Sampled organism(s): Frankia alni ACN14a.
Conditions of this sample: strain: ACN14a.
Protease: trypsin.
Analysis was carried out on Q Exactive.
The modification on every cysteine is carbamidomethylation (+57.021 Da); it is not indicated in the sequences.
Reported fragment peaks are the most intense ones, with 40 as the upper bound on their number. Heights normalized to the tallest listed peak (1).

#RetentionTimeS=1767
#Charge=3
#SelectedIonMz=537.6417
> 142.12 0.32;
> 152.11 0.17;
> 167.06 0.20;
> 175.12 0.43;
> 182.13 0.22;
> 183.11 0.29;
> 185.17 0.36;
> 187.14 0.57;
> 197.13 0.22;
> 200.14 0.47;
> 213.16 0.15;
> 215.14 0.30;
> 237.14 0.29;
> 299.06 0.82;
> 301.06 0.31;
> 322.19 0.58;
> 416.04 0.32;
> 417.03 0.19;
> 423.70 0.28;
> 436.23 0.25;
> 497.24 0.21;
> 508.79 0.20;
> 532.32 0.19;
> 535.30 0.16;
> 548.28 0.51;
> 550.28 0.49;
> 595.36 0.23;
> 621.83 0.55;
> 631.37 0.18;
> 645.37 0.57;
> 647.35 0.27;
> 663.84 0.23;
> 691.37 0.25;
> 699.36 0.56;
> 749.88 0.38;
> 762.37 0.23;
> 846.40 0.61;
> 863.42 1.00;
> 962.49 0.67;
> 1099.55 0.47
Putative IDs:
1. VIRPELAQRPEFR: very strong, 99%
Precursor mass error: -1.2 ppm
Share of listed intensity explained: 27%
Backbone bonds with an ion: 6 of 12
From protein: non-specific serine/threonine protein kinase (FRAAL4943, Q0RG05)
Protein positions: 74-86
Species: Frankia alni
Ions assigned: y1 (175.12), y2 (322.19), y4 (548.28), y8 2+ (508.79), y10 2+ (621.83), b2 (213.16), b5 (595.36), b9 2+ (532.32), b11 2+ (645.37), y11-NH3 2+ (691.37), a2 (185.17)
Likely interfering peptide: LTAGAVHVTDVTNASR [z=3] - b2 (215.14), y6 (647.35), y7 (762.37), y8 (863.42), y9 (962.49), y10 (1099.55)